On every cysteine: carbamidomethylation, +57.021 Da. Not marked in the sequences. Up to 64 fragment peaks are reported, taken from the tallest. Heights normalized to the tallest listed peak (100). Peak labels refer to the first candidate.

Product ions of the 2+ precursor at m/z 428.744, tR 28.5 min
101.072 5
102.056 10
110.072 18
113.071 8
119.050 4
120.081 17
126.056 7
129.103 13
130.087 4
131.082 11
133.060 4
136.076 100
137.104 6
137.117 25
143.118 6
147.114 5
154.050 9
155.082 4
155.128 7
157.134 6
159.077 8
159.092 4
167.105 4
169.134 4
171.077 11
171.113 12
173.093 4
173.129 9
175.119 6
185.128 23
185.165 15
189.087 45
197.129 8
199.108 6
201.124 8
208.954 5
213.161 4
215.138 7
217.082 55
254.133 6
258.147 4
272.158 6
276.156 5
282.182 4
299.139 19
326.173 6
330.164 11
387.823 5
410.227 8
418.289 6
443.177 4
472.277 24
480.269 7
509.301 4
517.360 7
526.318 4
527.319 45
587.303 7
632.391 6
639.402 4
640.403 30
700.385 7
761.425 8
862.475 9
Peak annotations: y1 +R[Label:13C(6)15N(4)] = 185.128; y2 +S = 272.158; y5 +VGV = 527.319; y6 +I = 640.403; b2 +SE = 217.082; b3 +I = 330.164; a2 = 189.087; imm(E) = 102.056
Interpretation: SEIVGVSR[Label:13C(6)15N(4)] [strong]
Modified residues: a heavy SILAC label on R8
Explained intensity: 30%
Bond coverage: 4 of 7
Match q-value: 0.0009
Protein: Plakophilin-2 (PKP2, Q99959)
Residues: 197-204
Measured neutral mass: 855.473 Da
Order taken from the database: S1-E2, V4-V6

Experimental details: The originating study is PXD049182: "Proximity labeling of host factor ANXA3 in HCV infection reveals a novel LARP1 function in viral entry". Conditions of this sample: organism: Homo sapiens; hepatitis C virus; strain: Huh7.5; material: cell lysate streptavidin pull-down; extract: biotinylated proteins, streptavidin enrichment, in-gel trypsin digest. The protease used was trypsin. Fragmentation was carried out by HCD, with Q Exactive as the instrument.